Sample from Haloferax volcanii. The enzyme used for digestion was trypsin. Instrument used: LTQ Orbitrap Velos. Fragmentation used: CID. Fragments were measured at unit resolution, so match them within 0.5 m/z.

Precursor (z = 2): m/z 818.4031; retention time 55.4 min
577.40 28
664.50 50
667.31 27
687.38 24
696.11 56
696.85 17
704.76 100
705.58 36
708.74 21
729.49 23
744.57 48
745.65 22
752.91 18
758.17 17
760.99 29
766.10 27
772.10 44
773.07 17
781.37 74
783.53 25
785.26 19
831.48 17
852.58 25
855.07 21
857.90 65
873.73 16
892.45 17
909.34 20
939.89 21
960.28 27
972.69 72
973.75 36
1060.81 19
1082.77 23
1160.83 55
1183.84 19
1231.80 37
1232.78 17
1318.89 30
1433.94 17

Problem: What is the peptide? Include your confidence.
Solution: LDPEVRYVSTASNQG 99%

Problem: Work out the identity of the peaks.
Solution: 577.40 -> y6 | 664.50 -> y7 | 1082.77 -> y10 | 704.76 -> y13^2 | 873.73 -> b7 | 972.69 -> b8 | 1160.83 -> b10 | 1231.80 -> b11 | 1318.89 -> b12 | 973.75 -> b8+i | 1232.78 -> b11+i

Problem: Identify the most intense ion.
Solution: The ion y13^2 gives the peak at m/z 704.76; it corresponds to the last 13 residues (PEVRYVSTASNQG), charge 2+.